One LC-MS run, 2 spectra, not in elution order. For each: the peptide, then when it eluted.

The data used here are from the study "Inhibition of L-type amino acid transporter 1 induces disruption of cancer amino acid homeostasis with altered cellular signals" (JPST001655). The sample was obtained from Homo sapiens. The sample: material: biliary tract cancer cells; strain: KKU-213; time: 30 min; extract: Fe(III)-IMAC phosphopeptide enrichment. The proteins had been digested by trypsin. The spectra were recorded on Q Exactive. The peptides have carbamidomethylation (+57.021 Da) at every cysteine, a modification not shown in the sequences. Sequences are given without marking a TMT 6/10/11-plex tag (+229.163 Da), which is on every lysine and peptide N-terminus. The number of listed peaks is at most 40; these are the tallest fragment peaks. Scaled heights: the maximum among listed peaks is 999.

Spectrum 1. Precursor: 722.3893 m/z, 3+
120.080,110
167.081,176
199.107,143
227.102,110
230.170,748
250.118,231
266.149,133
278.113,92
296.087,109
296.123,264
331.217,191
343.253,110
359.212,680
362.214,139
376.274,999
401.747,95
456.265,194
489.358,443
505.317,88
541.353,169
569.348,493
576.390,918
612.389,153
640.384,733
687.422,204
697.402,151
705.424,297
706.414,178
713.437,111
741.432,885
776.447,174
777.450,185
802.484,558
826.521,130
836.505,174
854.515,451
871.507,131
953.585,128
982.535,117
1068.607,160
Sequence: EPLATLVDQS[+79.9663]PESLK, very strong
Peak identities: 199.107 int(PE-CO); 227.102 int(PE); 230.170 intact tag; 331.217 a1; 359.212 b1; 376.274 y1; 401.747 y5 2+; 456.265 b2; 489.358 y2; 541.353 a3; 569.348 b3; 576.390 y3; 612.389 a4; 640.384 b4; 687.422 y4-H2O; 713.437 a5; 741.432 b5; 802.484 y5; 826.521 a6; 836.505 b6-H2O; 854.515 b6; 871.507 y6-H3PO4; 953.585 b7; 1068.607 b8
RT: 84.0 min

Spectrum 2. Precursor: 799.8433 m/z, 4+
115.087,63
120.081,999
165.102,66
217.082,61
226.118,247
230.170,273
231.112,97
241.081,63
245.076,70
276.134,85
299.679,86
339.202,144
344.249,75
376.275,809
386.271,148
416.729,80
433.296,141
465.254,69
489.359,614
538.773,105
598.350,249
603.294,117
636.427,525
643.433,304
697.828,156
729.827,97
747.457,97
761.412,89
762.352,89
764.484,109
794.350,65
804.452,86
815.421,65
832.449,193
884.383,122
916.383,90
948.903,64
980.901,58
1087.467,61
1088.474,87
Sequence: RPDYAPM[+15.9949]ES[+79.9663]S[+79.9663]DEEDEEFQFIK, very strong
Peak identities: 120.081 imm(F); 217.082 int(DE-CO); 230.170 intact tag; 245.076 int(DE); 276.134 int(FQ); 299.679 b3 2+; 376.275 y1; 386.271 b1; 416.729 b5 2+; 465.254 b6 2+; 489.359 y2; 538.773 b7 2+; 598.350 b3; 603.294 b8 2+; 636.427 y3; 747.457 y4-NH3; 761.412 b4; 764.484 y4; 804.452 a5; 815.421 b5-NH3; 832.449 b5
RT: 82.6 min